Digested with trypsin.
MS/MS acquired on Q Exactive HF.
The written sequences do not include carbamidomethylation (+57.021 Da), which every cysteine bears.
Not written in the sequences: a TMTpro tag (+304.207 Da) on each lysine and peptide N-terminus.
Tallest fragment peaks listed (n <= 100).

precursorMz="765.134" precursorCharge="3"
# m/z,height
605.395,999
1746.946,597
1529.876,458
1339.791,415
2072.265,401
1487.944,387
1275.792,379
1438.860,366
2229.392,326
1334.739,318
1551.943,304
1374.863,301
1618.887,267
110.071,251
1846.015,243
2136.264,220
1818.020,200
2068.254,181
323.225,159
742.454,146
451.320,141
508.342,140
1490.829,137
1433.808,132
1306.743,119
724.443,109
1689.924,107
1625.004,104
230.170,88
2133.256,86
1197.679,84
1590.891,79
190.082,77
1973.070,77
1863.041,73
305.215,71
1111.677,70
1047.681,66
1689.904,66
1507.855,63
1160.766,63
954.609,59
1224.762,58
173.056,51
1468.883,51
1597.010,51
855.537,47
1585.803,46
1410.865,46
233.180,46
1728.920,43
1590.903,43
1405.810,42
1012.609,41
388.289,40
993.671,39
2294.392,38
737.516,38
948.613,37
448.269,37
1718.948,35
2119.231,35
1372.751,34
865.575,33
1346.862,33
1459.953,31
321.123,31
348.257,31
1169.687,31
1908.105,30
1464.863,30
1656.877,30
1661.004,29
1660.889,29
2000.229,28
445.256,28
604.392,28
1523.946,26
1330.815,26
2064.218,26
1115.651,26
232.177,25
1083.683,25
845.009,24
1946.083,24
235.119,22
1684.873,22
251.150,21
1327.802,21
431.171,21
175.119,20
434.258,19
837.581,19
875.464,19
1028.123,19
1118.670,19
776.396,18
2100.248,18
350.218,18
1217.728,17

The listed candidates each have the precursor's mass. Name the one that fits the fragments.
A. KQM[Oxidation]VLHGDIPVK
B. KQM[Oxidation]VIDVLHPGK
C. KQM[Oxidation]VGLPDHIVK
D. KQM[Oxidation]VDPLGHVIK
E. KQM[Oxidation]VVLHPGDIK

KQM[Oxidation]VIDVLHPGK, choice B.

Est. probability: 99%
Fragment annotation: 451.320 y1 | 508.342 y2 | 605.395 y3 | 742.454 y4 | 855.537 y5 | 954.609 y6 | 737.516 b1 | 865.575 b2 | 1012.609 b3 | 1111.677 b4 | 1224.762 b5 | 1339.791 b6 | 1438.860 b7 | 1551.943 b8 | 845.009 b9++ | 724.443 y4-H2O | 948.613 b3-CH4SO | 1047.681 b4-CH4SO | 1160.766 b5-CH4SO | 1275.792 b6-CH4SO | 1374.863 b7-CH4SO | 1487.944 b8-CH4SO | 1625.004 b9-CH4SO | 837.581 a2 | 1083.683 a4 | 1410.865 a7 | 1523.946 a8 | 350.218 int VLH | 110.071 H immonium | 305.215 cleaved tag